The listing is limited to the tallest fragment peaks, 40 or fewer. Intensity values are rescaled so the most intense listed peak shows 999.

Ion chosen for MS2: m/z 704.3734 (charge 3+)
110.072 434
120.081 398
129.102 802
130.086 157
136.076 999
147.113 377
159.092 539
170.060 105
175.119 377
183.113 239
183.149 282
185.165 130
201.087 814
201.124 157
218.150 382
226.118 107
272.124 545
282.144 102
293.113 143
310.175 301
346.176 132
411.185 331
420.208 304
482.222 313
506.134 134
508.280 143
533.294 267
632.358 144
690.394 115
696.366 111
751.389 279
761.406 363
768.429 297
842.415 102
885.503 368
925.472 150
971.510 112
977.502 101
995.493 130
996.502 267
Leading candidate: ERKFKQVAEAYEVLSDAK (prob. 90%)
Theoretical neutral mass: 2110.1059 Da | Precursor mass error: -3.5 ppm | Share of listed intensity explained: 44% | Bonds covered: 7 of 17 | Protein match: DnaJ homolog subfamily B member 6 (DNAJB6, O75190) | Location: 43-60 | Observed mass: 2110.098 Da | Order not shown by the fragments: E1-E9, A10-Y11, S15-D16
Ion assignments:
| m/z | ion |
|---|---|
| 136.08 | imm. Y |
| 129.10 | y(1)-H2O |
| 272.12 | internal AEA |
| 120.08 | imm. F |
| 218.15 | y(2) |
| 147.11 | y(1) |
| 761.41 | y(7) |
| 420.21 | y(4) |
| 533.29 | y(5) |
| 130.09 | y(1)-NH3 |
| 201.12 | y(2)-NH3 |
| 632.36 | y(6) |
| 995.49 | y(9) |
| 977.50 | y(9)-H2O |

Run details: In terms of species, the sample is from Homo sapiens. Fragmentation type: HCD.